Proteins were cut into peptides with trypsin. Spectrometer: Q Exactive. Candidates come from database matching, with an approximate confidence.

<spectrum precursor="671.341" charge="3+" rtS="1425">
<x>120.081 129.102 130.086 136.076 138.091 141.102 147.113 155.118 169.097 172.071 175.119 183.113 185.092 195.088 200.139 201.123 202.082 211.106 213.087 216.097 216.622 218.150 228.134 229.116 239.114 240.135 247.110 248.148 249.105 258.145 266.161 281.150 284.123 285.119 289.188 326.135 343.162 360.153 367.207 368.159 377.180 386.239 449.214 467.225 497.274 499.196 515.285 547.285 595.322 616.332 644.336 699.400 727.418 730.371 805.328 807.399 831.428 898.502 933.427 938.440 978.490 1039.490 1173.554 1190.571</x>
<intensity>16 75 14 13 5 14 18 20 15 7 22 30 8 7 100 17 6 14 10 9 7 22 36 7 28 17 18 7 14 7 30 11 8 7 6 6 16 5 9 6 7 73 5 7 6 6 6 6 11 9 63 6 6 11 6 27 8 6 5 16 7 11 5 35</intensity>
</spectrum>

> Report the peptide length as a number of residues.
A total of 18 residues.

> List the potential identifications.
1. NLDITHKPDFTNTEPAAK - 0.99

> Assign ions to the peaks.
| m/z | ion |
|---|---|
| 147.11 | y1 |
| 218.15 | y2 |
| 289.19 | y3 |
| 386.24 | y4 |
| 515.29 | y5 |
| 258.15 | y5²⁺ |
| 616.33 | y6 |
| 730.37 | y7 |
| 831.43 | y8 |
| 978.49 | y9 |
| 1190.57 | y11 |
| 228.13 | b2 |
| 343.16 | b3 |
| 129.10 | y1-H2O |
| 130.09 | y1-NH3 |
| 201.12 | y2-NH3 |
| 497.27 | y5-H2O |
| 1173.55 | y11-NH3 |
| 211.11 | b2-NH3 |
| 326.14 | b3-NH3 |
| 200.14 | a2 |
| 141.10 | int PA-CO |
| 169.10 | int PA |
| 185.09 | int PD-CO |
| 213.09 | int PD |
| 216.10 | int TN |
| 239.11 | int TH |
| 240.14 | int PAA |
| 266.16 | int HK |
| 360.15 | int PDF |
| 367.21 | int THK |
| 467.23 | int DITH |
| 120.08 | imm(F) |

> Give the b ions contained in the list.
b2 and b3.

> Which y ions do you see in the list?
y1, y2, y3, y4, y5, y6, y7, y8, y9 and y11.